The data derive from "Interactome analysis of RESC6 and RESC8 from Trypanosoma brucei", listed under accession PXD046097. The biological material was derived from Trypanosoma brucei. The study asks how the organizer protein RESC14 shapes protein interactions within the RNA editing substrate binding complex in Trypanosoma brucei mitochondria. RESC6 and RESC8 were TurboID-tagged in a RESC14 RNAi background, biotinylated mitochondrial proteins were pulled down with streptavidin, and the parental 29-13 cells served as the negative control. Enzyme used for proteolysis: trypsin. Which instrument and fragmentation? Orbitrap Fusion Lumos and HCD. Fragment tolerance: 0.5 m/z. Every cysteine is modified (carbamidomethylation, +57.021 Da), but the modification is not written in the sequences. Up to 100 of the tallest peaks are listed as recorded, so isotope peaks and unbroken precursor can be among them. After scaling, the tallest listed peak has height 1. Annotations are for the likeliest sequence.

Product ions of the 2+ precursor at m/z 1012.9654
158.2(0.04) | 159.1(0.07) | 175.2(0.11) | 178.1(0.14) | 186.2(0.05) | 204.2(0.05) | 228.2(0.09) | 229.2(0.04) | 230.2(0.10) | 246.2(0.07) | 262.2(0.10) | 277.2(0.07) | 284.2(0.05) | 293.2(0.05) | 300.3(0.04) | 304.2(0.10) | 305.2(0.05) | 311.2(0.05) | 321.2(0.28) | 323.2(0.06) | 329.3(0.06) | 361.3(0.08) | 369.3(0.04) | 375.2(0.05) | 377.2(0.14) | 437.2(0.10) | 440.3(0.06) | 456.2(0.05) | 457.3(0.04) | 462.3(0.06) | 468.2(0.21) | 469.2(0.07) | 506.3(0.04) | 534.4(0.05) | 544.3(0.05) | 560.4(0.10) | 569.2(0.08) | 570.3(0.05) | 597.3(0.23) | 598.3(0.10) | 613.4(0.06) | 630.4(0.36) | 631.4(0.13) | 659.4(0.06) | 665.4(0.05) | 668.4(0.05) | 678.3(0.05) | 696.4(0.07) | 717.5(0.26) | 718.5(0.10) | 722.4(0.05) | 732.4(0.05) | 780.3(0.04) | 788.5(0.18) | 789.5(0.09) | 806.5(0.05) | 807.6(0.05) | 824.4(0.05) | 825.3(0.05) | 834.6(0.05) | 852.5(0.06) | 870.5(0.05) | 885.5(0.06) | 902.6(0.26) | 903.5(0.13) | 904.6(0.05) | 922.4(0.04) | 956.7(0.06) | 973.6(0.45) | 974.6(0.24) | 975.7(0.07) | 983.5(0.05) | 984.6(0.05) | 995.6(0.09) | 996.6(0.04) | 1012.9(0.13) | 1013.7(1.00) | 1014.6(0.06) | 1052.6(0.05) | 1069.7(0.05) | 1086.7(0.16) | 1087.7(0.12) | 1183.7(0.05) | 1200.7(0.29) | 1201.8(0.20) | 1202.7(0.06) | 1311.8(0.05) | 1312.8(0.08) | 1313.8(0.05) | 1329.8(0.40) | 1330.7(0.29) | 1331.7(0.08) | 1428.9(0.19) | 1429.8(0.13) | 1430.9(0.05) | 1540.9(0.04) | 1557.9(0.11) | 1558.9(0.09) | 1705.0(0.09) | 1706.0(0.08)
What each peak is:
  973.6 y(10)
  1329.8 y(13)
  630.4 y(6)
  1330.7 y(13) iso1
  1200.7 y(12)
  321.2 b(2)
  902.6 y(9)
  717.5 y(7)
  974.6 y(10) iso1
  597.3 b(4)
  468.2 b(3)
  1201.8 y(12) iso1
  1428.9 y(14)
  788.5 y(8)
  1086.7 y(11)
  1429.8 y(14) iso1
  631.4 y(6) iso1
  903.5 y(9) iso1
  1087.7 y(11) iso1
  175.2 y(1)
  1557.9 y(15)
  262.2 y(2)
  718.5 y(7) iso1
  598.3 b(4) iso1
  1705.0 y(16)
  789.5 y(8) iso1
  1558.9 y(15) iso1
  569.2 a(4)
  1706.0 y(16) iso1
  361.3 y(3)
  696.4 b(5)
  469.2 b(3) iso1
  885.5 y(9)-NH3
  613.4 y(6)-NH3
  462.3 y(4)
  440.3 a(3)
  1183.7 y(12)-NH3
  293.2 a(2)
  1311.8 y(13)-H2O
  1069.7 y(11)-NH3
  1052.6 b(8)
  668.4 a(5)
  678.3 b(5)-H2O
  158.2 y(1)-NH3
  922.4 b(7)-NH3
  1540.9 y(15)-NH3
Best candidate: CCFEVENLANASPATVSR
Chance of being right: 99%
Modifications: only the fixed ones | Calculated monoisotopic mass: 2023.9092 Da | Bond coverage: 15 of 17 | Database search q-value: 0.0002 | Taxon: Trypanosoma brucei | Precursor neutral mass: 2023.916 Da